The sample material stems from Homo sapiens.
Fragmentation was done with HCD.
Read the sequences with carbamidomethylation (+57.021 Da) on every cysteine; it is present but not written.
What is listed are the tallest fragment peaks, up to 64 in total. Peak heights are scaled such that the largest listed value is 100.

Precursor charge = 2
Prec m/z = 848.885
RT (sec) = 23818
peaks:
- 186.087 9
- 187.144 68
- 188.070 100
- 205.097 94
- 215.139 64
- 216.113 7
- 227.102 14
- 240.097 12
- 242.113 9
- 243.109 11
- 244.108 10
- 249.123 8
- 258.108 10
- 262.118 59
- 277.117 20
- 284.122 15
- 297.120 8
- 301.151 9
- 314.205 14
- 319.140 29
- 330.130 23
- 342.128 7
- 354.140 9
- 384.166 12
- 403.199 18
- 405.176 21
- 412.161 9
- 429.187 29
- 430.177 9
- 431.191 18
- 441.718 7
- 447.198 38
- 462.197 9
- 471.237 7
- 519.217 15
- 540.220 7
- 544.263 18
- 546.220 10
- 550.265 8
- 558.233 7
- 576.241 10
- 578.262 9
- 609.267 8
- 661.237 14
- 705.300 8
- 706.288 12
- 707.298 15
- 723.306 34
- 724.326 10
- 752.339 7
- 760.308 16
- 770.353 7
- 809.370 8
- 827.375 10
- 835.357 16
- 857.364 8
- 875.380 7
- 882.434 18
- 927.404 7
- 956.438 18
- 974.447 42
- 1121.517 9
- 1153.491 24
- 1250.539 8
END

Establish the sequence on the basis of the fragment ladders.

Precursor m/z = 848.885, charge = 2+, neutral mass = 1695.755 Da.

We read the y series from the C-terminus, starting from water plus a proton (19.018):
y1 205.097: +186.079 = W
y2 262.118: +57.021 = G
y3 319.140: +57.022 = G
y4 447.198: +128.058 = Q
y5 576.241: +129.043 = E
y6 723.306: +147.065 = F
y8 927.404: +204.098 = a gap consistent with F + G
y10 1153.491: +226.087 = a gap consistent with E + P
Interval from the last y ion to the full peptide (MH+): 543.27 = a stretch of undetermined residues

Series: b; read from: N-terminus; start: a proton (1.007):
b2 215.139: +214.132 = a gap consistent with L/I + T
b3 314.205: +99.066 = V
b5 544.263: +230.058 = maybe D + D
b7 770.353: +226.090 = a gap consistent with E + P
b8 827.375: +57.022 = G
b9 974.447: +147.072 = F
b10 1121.517: +147.070 = F

Partial sequence: {214.132}V{230.058}{226.090}GFFEQGGW.

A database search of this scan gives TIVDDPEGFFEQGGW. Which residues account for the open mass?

Gap 214.132 -> TI (214.132)
Gap 230.058 -> DD (230.054)
Gap 226.090 -> PE (226.095)
The whole peptide comes to 1695.742 Da, against 1695.755 measured.

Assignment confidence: 99%
Peak annotations: y1 (205.097), y2 (262.118), y3 (319.140), y4 (447.198), y5 (576.241), y6 (723.306), y8 (927.404), y10 (1153.491), b2 (215.139), b3 (314.205), b5 (544.263), b7 (770.353), b8 (827.375), b9 (974.447), b10 (1121.517), b11 (1250.539), y2-H2O (244.108), y4-H2O (429.187), y4-NH3 (430.177), y5-H2O (558.233), y6-H2O (705.300), y6-NH3 (706.288), b7-H2O (752.339), b8-H2O (809.370), b9-H2O (956.438), a2 (187.144), int(QG) (186.087), int(PE) (227.102), int(EQ-H2O) (240.097), int(QGG) (243.109), int(FE-CO) (249.123), int(EQ) (258.108), int(FE) (277.117), int(PEG) (284.122), int(VDD) (330.130), int(DPE) (342.128), int(FEQ) (405.176), int(PEGF) (431.191), int(FEQG) (462.197), int(PEGFF) (578.262), int(PEGFFE) (707.298)